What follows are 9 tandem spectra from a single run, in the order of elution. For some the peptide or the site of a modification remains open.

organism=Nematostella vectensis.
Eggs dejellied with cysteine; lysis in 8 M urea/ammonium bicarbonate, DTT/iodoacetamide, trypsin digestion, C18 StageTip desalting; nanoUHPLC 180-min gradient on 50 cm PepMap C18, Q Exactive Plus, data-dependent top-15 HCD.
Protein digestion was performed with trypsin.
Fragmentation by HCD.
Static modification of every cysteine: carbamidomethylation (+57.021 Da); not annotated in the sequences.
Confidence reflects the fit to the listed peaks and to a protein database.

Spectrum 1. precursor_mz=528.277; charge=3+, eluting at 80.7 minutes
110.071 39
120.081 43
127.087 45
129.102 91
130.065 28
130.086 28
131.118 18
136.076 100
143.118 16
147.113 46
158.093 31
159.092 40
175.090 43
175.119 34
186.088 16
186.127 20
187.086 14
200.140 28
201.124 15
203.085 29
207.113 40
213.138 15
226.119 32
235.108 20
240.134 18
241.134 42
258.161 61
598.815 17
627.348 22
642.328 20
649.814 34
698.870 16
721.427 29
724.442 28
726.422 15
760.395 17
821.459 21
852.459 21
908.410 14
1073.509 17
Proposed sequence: NALSHWLAEAAKDR with an M+1 precursor
Conf.: 85%
Close rivals: other, 15%
Annotated peaks:
ion	m/z
H immonium	110.07
a2	158.09
W immonium	159.09
y1	175.12
b2	186.09
y10^2+	598.82
y11^2+	642.33
y12^2+	698.87
y7	760.40

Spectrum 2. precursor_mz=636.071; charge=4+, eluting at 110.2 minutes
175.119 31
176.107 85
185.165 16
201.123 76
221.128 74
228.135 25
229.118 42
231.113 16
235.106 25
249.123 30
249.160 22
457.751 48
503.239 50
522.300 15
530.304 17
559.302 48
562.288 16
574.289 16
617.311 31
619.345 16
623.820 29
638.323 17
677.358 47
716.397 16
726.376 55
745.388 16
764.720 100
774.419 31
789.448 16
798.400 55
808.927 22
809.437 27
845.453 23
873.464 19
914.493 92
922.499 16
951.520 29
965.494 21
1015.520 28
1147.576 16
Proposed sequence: FTDFGEVQKEIVAETDRVTGGNK with an M+1 precursor
Conf.: 90%
Close rivals: none in contention
Annotated peaks:
ion	m/z
a2	221.13
b2-H2O	231.11
b2	249.12
y11^2+	574.29
y12^2+	623.82
y19^3+	677.36
y20^3+	726.38
y21^3+	764.72
y22^3+	798.40
y15^2+	808.93
y17^2+	922.50
y19^2+	1015.52
y11	1147.58

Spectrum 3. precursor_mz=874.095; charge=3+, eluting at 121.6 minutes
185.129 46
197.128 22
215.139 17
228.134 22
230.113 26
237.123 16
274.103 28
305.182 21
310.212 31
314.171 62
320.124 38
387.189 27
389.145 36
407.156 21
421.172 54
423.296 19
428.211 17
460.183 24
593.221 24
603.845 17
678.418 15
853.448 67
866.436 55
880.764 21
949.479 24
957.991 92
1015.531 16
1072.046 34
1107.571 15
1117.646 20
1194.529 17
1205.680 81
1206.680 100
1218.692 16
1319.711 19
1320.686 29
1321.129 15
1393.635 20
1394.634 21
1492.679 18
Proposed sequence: [Carbamyl]-EFSADIPVLIVAQNGHAAWCNHK
Conf.: 40%
Close rivals: other, 60%
Annotated peaks:
ion	m/z
SAD internal	274.10
IPV internal	310.21
b2	320.12
SADI internal	387.19
b3-H2O	389.15
b3	407.16
FSAD internal	421.17
IPVL internal	423.30
b4-H2O	460.18
b5	593.22
y17-NH3^2+	949.48
y17^2+	957.99
y19^2+	1072.05
y20^2+	1107.57
y10	1194.53
y13	1492.68

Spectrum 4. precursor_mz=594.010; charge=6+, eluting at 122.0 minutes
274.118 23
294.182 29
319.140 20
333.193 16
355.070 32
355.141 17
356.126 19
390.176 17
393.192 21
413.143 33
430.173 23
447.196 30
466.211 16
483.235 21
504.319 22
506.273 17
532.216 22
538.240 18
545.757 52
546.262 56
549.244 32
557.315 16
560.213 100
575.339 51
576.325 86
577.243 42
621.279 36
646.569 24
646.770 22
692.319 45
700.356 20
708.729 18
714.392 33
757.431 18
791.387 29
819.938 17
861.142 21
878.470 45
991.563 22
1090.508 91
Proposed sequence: NTIVGHILKPTIFALLLRVHPHSWLGHISMR with an M+2 precursor
Conf.: 60%
Close rivals: other, 40%
Annotated peaks:
ion	m/z
y3	393.19
y4	506.27
y6	700.36
y19^3+	757.43
y22^3+	861.14

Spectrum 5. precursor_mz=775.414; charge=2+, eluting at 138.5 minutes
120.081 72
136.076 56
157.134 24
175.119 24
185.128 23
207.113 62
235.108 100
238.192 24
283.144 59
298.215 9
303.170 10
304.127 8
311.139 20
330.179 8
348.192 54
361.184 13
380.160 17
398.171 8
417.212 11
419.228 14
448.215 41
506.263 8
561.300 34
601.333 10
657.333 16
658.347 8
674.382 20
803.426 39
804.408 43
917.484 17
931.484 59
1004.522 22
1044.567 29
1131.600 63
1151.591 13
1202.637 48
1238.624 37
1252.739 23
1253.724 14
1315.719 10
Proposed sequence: SFLASLQEIISGER
Conf.: 75%
Close rivals: other, 25%
Annotated peaks:
ion	m/z
F immonium	120.08
LA-CO internal	157.13
y1	175.12
LA internal	185.13
a2	207.11
b2	235.11
b3-H2O	330.18
b3	348.19
y3	361.18
b4	419.23
y4	448.22
b5	506.26
y5	561.30
b6-H2O	601.33
y6	674.38
y7	803.43
y8	931.48
y9	1044.57
y10	1131.60
y11	1202.64
y12	1315.72

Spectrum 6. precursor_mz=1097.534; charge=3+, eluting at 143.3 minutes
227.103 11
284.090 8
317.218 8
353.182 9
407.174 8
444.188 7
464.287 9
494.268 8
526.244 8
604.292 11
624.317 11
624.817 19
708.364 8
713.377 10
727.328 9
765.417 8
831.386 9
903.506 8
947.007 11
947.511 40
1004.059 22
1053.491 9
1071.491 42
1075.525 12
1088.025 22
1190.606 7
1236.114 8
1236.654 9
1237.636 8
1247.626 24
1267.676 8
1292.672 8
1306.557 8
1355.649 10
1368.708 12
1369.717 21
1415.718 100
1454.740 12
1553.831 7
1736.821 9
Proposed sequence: VASSPGEQSEVPSVCFVIPAPDLEAIDFATR with an M+2 precursor
Conf.: 55%
Close rivals: other, 45%
Annotated peaks:
ion	m/z
y6-NH3^2+	353.18
VCF internal	407.17
PSVC internal	444.19
y4	494.27
y11^2+	624.32
y11^2+ 13C	624.82
y13^2+	708.36
b11-H2O	1053.49
b11	1071.49
y11	1247.63
y13	1415.72

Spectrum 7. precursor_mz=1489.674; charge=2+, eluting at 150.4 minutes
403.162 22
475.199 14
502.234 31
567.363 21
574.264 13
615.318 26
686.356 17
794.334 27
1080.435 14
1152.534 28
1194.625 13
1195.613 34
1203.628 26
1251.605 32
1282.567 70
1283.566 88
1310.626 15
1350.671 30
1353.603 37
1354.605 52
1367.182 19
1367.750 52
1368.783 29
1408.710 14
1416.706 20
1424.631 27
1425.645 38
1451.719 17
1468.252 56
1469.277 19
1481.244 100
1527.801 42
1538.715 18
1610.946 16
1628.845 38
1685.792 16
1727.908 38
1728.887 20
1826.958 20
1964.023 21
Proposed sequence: VSCNLYYDFEFLAAPDYICSDLDGK with an M+3 precursor
Conf.: 60%
Close rivals: other, 40%
Annotated peaks:
ion	m/z
b5	574.26
y7	794.33
y11	1282.57
y11 13C	1283.57
y12	1353.60
y12 13C	1354.61
y13	1424.63
y13 13C	1425.65

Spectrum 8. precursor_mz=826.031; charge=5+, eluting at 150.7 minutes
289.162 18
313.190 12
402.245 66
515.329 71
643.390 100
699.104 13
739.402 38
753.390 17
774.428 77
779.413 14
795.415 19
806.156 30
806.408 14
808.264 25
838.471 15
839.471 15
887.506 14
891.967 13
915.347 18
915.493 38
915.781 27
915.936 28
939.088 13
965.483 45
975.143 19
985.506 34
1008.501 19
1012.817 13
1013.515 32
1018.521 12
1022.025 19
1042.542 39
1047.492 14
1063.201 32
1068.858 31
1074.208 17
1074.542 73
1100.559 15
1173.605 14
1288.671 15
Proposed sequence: IDRPSGIVTFSSNKSPNEILNEWSHNLTTLMQLLNR with an M+1 precursor
Conf.: 85%
Close rivals: other, 15%
Annotated peaks:
ion	m/z
y2	289.16
y3	402.25
y4	515.33
y5	643.39
b7	739.40
y6	774.43
b15^2+	795.42
b8	838.47
b8 13C	839.47
y7	887.51
b17-H2O^2+	891.97
b18^2+	965.48
b26^3+	975.14
y16^2+	985.51
b19-NH3^2+	1013.52
b19^2+	1022.03
b11	1173.61

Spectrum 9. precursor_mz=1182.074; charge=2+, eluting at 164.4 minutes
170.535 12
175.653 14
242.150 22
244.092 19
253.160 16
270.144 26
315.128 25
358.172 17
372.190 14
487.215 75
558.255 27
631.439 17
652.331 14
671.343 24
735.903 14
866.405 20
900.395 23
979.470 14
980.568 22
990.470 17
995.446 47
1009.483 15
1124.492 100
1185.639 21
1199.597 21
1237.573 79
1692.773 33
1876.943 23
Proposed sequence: [Carbamyl]-SINEALNDLLIEEEDYNGLR
Conf.: 40%
Close rivals: other, 60%
Annotated peaks:
ion	m/z
NE internal	244.09
b3	358.17
b4	487.22
b5	558.26
b6	671.34
y7	866.41
b8	900.40
y8	995.45
y9	1124.49
y10	1237.57
y16	1876.94